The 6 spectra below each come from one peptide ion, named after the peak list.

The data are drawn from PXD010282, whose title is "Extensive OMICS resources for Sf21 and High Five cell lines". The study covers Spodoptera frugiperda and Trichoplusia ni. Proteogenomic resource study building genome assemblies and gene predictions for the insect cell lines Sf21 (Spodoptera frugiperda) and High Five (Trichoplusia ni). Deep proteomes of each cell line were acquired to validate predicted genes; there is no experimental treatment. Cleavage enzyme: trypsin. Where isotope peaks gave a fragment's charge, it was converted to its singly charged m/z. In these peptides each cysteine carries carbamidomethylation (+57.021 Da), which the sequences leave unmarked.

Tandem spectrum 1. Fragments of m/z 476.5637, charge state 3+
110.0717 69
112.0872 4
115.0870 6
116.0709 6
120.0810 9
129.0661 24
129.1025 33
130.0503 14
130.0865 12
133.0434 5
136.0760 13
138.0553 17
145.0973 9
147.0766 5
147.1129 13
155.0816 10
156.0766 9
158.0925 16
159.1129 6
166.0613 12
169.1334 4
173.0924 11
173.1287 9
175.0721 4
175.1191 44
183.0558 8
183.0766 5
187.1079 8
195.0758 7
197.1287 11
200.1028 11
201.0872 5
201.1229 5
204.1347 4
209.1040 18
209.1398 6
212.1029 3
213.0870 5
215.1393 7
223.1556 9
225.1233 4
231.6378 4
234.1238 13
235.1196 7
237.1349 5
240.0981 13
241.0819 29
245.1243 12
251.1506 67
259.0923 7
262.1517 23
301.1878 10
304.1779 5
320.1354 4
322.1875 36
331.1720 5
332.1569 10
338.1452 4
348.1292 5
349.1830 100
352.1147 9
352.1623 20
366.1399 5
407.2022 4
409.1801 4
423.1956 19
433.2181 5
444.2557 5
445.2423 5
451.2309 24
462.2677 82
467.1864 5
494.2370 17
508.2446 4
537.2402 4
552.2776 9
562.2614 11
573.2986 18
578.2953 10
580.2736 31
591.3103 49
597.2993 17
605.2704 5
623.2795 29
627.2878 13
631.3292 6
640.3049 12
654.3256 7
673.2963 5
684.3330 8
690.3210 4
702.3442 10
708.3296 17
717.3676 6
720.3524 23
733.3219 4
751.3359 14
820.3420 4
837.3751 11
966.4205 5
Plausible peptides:
#1 LHAEEQEELSSR 0.99
Elemental formula: C58H94N18O24
Bonds covered: 10 of 11
Fragment annotation: y1 +R = 175.1191, y2 +S = 262.1517, y3 +S = 349.1830, y4 +L = 462.2677, y4 2+ = 231.6378, y5 +E = 591.3103, y6 +E = 720.3524, b2 +LH = 251.1506, b3 +A = 322.1875, b4 +E = 451.2309, b5 +E = 580.2736, b6 +Q = 708.3296, b7 +E = 837.3751, b8 +E = 966.4205, b11 2+ +LSS = 627.2878, y1-NH3 = 158.0925, y2-NH3 = 245.1243, y3-H2O = 331.1720, y3-NH3 = 332.1569, y4-H2O = 444.2557, y4-NH3 = 445.2423, y5-H2O = 573.2986, y6-H2O = 702.3442, b3-H2O = 304.1779, b4-H2O = 433.2181, b5-H2O = 562.2614, b6-H2O = 690.3210, b7-NH3 = 820.3420, a2 = 223.1556, a5 = 552.2776, int(SS-CO) = 147.0766, int(AE-CO) = 173.0924, int(LS-CO) = 173.1287, int(SS) = 175.0721, int(AE-H2O) = 183.0766, int(AE) = 201.0872, int(LS) = 201.1229, int(HA) = 209.1040, int(EE-H2O) = 241.0819, int(EE) = 259.0923, int(HAE-H2O) = 320.1354, int(HAE) = 338.1452, int(HAEE) = 467.1864, Imm-H = 110.0717, Imm-R-NH3 = 112.0872

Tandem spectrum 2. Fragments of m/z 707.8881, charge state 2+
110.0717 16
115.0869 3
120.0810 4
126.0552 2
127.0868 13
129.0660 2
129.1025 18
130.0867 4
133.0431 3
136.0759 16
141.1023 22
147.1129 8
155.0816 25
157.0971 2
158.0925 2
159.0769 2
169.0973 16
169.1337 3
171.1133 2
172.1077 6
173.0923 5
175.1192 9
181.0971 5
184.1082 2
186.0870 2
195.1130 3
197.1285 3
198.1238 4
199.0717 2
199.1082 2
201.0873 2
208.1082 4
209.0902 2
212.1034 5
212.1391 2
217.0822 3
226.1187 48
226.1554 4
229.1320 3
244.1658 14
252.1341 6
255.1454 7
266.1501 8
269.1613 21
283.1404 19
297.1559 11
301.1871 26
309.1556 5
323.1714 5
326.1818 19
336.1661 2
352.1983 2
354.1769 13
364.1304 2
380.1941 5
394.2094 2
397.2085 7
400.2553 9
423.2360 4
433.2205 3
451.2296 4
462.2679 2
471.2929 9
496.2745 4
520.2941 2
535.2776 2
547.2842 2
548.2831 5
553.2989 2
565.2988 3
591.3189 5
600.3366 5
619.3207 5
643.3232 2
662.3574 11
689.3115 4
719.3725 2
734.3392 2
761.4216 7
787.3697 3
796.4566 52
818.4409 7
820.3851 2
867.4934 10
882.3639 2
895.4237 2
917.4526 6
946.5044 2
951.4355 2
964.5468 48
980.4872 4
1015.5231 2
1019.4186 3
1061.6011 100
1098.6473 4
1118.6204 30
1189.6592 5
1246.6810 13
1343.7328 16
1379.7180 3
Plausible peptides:
#1 APGAGPPAPVEAVGPK 0.99
Elemental formula: C64H103N17O19
Bonds covered: 14 of 15
Fragment annotation: y1 +K = 147.1129, y2 +P = 244.1658, y3 +G = 301.1871, y4 +V = 400.2553, y5 +A = 471.2929, y6 +E = 600.3366, y8 +PV = 796.4566, y9 +A = 867.4934, y10 +P = 964.5468, y11 +P = 1061.6011, y12 +G = 1118.6204, y13 +A = 1189.6592, y14 +G = 1246.6810, y15 +P = 1343.7328, b2 +AP = 169.0973, b3 +G = 226.1187, b4 +A = 297.1559, b5 +G = 354.1769, b6 +P = 451.2296, b7 +P = 548.2831, b8 +A = 619.3207, b12 = 1015.5231, y1-H2O = 129.1025, y1-NH3 = 130.0867, y2-H2O = 226.1554, b3-H2O = 208.1082, b5-H2O = 336.1661, b6-H2O = 433.2205, a2 = 141.1023, a3 = 198.1238, a4 = 269.1613, a5 = 326.1818, a6 = 423.2360, int(PG-CO) = 127.0868, int(GA) = 129.0660, int(PG) = 155.0816, int(VG) = 157.0971, int(PV-CO) = 169.1337, int(AV) = 171.1133, int(EA-CO) = 173.0923, int(GAG) = 186.0870, int(PP) = 195.1130, int(PV) = 197.1285, int(EA) = 201.0873, int(GPP) = 252.1341, int(PPA) = 266.1501, int(PGAG) = 283.1404, int(AGPP) = 323.1714, int(PGAGP) = 380.1941, int(APVE) = 397.2085, int(PPAPV) = 462.2679, int(PVEAV) = 496.2745, int(PVEAVG) = 553.2989, int(PAPVEA) = 565.2988

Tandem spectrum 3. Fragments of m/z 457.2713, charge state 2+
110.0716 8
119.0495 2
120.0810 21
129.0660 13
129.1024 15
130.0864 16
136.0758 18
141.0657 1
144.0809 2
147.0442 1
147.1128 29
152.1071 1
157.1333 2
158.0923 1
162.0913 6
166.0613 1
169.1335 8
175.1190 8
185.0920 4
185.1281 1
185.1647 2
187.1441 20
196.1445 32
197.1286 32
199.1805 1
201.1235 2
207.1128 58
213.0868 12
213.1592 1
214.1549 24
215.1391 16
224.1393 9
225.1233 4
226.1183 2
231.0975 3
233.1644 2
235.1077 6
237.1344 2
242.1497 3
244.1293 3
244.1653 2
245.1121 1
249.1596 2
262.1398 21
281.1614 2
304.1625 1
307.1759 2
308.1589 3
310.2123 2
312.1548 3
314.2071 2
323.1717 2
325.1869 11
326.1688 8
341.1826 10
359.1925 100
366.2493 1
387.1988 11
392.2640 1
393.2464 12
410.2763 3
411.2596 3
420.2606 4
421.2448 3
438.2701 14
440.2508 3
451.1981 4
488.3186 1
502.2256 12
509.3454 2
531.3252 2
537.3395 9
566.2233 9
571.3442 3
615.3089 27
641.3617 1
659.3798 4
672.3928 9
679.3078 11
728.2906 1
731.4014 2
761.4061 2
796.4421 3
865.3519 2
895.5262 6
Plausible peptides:
#1 QITIVPDK 0.99
Elemental formula: C41H72N10O13
Bonds covered: 6 of 7
Fragment annotation: y1 +K = 147.1128, y2 +D = 262.1398, y3 +P = 359.1925, y5 +IV = 571.3442, y6 +T = 672.3928, y7 2+ +I = 393.2464, b2 +QI = 242.1497, y1-H2O = 129.1024, y1-NH3 = 130.0864, y2-H2O = 244.1293, y2-NH3 = 245.1121, y3-H2O = 341.1826, y4-H2O = 440.2508, b2-H2O = 224.1393, b2-NH3 = 225.1233, b3-H2O = 325.1869, b3-NH3 = 326.1688, b4-H2O = 438.2701, b5-H2O = 537.3395, a2 = 214.1549, int(IVP) = 310.2123, int(VPD) = 312.1548, int(TIV) = 314.2071, int(TIVP) = 411.2596

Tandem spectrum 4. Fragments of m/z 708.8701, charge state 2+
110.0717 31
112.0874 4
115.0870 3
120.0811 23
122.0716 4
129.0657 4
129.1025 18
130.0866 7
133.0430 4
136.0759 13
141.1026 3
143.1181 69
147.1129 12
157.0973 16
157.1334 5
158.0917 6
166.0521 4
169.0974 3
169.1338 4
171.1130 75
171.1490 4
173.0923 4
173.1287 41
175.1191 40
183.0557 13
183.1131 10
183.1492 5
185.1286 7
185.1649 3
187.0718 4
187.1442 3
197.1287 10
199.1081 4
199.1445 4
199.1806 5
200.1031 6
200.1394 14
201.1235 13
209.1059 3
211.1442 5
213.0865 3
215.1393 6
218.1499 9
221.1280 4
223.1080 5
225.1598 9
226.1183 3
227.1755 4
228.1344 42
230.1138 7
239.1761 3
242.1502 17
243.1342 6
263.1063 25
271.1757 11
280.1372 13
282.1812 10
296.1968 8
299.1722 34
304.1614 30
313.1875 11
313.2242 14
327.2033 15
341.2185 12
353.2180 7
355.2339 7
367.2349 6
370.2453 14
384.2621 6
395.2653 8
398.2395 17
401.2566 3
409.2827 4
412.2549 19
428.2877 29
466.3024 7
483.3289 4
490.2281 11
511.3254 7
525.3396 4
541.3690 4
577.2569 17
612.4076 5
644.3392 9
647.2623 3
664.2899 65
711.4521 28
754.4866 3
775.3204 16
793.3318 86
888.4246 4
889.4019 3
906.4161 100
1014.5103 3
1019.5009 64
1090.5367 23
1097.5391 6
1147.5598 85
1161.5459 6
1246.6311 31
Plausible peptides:
#1 AVVGALLESSGEER 0.99
Elemental formula: C59H101N17O23
Bonds covered: 11 of 13
Fragment annotation: y1 +R = 175.1191, y2 +E = 304.1614, y4 +GE = 490.2281, y5 +S = 577.2569, y6 +S = 664.2899, y7 +E = 793.3318, y8 +L = 906.4161, y9 +L = 1019.5009, y10 +A = 1090.5367, y11 +G = 1147.5598, y12 +V = 1246.6311, b2 +AV = 171.1130, b4 +VG = 327.2033, b5 +A = 398.2395, b6 +L = 511.3254, y1-NH3 = 158.0917, y6-NH3 = 647.2623, y7-H2O = 775.3204, a2 = 143.1181, a5 = 370.2453, a6 = 483.3289, int(GA) = 129.0657, int(VG-CO) = 129.1025, int(VG) = 157.0973, int(AL-CO) = 157.1334, int(VV-CO) = 171.1490, int(AL) = 185.1286, int(GE) = 187.0718, int(VV) = 199.1445, int(LL-CO) = 199.1806, int(LE-CO) = 215.1393, int(LL) = 227.1755, int(VGA) = 228.1344, int(GAL) = 242.1502, int(LE) = 243.1342, int(VGAL) = 341.2185, int(GALL) = 355.2339, Imm-R-NH3 = 112.0874

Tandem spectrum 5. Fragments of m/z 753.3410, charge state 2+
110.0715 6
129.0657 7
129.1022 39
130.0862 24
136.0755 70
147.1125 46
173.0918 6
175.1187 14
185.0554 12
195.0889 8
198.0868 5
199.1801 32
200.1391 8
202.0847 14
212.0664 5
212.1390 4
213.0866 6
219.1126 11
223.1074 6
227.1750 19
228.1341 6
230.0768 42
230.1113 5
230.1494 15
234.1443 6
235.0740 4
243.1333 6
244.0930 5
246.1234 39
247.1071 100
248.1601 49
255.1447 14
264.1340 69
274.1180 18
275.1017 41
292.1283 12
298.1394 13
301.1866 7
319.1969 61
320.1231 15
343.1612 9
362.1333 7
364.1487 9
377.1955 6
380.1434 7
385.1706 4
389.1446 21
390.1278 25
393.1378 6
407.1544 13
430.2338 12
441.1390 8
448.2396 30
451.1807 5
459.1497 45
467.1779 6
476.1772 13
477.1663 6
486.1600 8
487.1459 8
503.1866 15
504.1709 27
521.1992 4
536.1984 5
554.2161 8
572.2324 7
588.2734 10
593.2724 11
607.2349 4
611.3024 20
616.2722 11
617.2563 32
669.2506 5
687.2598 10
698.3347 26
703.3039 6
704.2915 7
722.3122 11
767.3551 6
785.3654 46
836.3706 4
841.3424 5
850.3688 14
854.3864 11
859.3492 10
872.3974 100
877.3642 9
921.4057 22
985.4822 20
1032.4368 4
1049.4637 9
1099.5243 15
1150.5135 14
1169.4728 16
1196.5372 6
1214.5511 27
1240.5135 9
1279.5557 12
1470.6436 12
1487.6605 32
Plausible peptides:
#1 QYDNLSSSYEATK 0.99
Elemental formula: C64H96N16O26
Bonds covered: 11 of 12
Fragment annotation: y1 +K = 147.1125, y2 +T = 248.1601, y3 +A = 319.1969, y4 +E = 448.2396, y5 +Y = 611.3024, y6 +S = 698.3347, y7 +S = 785.3654, y8 +S = 872.3974, y9 +L = 985.4822, y10 +N = 1099.5243, y11 +D = 1214.5511, b2 +QY = 292.1283, b3 +D = 407.1544, b4 +N = 521.1992, y1-H2O = 129.1022, y1-NH3 = 130.0862, y2-H2O = 230.1494, y3-H2O = 301.1866, y7-H2O = 767.3551, y8-H2O = 854.3864, y11-H2O = 1196.5372, b2-H2O = 274.1180, b2-NH3 = 275.1017, b3-H2O = 389.1446, b3-NH3 = 390.1278, b4-H2O = 503.1866, b4-NH3 = 504.1709, b5-H2O = 616.2722, b5-NH3 = 617.2563, b6-H2O = 703.3039, b6-NH3 = 704.2915, b8-H2O = 877.3642, b10-H2O = 1169.4728, b11-H2O = 1240.5135, a2 = 264.1340, int(AT) = 173.0918, int(NL-CO) = 200.1391, int(NL) = 228.1341, int(DN) = 230.0768, int(DNL) = 343.1612, int(SYE-H2O) = 362.1333, int(YEA) = 364.1487, int(SYE) = 380.1434, int(YDN) = 393.1378, int(SYEA) = 451.1807, int(SSYE) = 467.1779, Imm-Y = 136.0755

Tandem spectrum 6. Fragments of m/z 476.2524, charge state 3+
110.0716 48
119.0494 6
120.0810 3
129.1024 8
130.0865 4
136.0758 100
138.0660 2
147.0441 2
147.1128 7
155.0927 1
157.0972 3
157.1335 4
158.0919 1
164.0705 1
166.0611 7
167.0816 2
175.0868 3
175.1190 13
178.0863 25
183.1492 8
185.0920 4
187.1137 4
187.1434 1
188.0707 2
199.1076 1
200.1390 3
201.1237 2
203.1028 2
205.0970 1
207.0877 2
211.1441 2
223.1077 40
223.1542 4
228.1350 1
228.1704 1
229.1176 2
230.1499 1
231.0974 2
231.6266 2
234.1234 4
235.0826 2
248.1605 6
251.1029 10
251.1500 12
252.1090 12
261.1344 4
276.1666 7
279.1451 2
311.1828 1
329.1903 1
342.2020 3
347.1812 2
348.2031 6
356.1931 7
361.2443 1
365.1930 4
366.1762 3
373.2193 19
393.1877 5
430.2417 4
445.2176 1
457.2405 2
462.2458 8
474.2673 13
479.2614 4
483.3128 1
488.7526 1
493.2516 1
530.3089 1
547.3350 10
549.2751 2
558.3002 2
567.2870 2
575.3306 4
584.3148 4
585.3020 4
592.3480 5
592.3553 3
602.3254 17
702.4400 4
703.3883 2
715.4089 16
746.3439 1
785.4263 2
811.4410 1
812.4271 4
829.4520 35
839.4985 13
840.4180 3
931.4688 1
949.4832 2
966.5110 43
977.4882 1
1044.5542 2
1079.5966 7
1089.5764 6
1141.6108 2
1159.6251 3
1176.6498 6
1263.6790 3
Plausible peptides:
#1 YSPLHNIQTPTR 0.99
Elemental formula: C63H99N19O19
Bonds covered: 11 of 11
Fragment annotation: y1 +R = 175.1190, y2 +T = 276.1666, y3 +P = 373.2193, y3 2+ = 187.1137, y4 +T = 474.2673, y5 +Q = 602.3254, y6 +I = 715.4089, y7 +N = 829.4520, y8 +H = 966.5110, y9 +L = 1079.5966, y10 +P = 1176.6498, y11 +S = 1263.6790, b2 +YS = 251.1029, y1-NH3 = 158.0919, y3-NH3 = 356.1931, y4-NH3 = 457.2405, y5-H2O = 584.3148, y5-NH3 = 585.3020, y7-H2O = 811.4410, y7-NH3 = 812.4271, y8-NH3 = 949.4832, y10-NH3 = 1159.6251, b10-H2O 2+ = 567.2870, a2 = 223.1077, int(SP-CO) = 157.0972, int(SP-H2O) = 167.0816, int(PL-CO) = 183.1492, int(SP) = 185.0920, int(TP) = 199.1076, int(NI-CO) = 200.1390, int(PL) = 211.1441, int(LH-CO) = 223.1542, int(NI) = 228.1350, int(LH) = 251.1500, int(HN) = 252.1090, int(PLH) = 348.2031, int(LHN) = 365.1930, int(PLHN) = 462.2458, int(HNIQ) = 493.2516, int(PLHNI) = 575.3306, int(PLHNIQ) = 703.3883, Imm-H = 110.0716, Imm-Y = 136.0758